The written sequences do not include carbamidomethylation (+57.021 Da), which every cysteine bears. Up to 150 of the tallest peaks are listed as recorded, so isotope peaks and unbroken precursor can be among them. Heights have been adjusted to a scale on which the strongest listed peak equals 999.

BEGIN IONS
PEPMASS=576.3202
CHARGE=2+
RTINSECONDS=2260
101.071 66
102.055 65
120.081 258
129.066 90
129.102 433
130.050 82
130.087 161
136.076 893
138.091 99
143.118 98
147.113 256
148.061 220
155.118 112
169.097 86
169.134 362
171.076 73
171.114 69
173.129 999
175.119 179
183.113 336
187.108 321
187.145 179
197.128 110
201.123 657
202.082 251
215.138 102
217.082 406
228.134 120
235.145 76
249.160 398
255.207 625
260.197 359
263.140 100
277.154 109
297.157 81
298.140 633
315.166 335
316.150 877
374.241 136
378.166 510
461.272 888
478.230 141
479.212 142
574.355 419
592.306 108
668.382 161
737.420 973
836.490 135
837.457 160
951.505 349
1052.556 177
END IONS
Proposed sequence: VTDVYISNLK - very strong, 99%
Modifications: none
Elemental formula: C52H86N12O17
Precursor error: +2.1 ppm
Matched intensity: 76%
Protein: Uncharacterized protein (TPE_0441, S5ZK42)
Location: 274-283
Neutral mass: 1150.626 Da
Interpreted peaks:
* 173.129 = a2
* 737.420 = y6
* 136.076 = imm(Y)
* 461.272 = y4
* 316.150 = b3
* 201.123 = b2
* 298.140 = b3-H2O
* 378.166 = int DVY
* 129.102 = y1-H2O
* 574.355 = y5
* 217.082 = int TD
* 249.160 = int YI-CO
* 260.197 = y2
* 951.505 = y8
* 183.113 = b2-H2O
* 315.166 = int ISN
* 147.113 = y1
* 202.082 = int SN
* 1052.556 = y9
* 130.087 = y1-NH3
* 479.212 = int TDVY
* 478.230 = int YISN
* 374.241 = y3
* 836.490 = y7
* 228.134 = int NL
* 277.154 = int YI
* 263.140 = int VY
* 297.157 = int ISN-H2O
* 235.145 = int VY-CO

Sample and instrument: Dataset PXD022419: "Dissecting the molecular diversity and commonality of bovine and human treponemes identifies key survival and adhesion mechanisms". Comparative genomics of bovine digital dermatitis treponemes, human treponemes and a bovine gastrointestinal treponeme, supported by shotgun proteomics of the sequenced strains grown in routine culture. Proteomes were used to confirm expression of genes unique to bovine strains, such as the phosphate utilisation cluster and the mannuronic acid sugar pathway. The sample: organism: Treponema pedis; material: cell pellet. Proteins were digested with trypsin. The instrument was Q Exactive.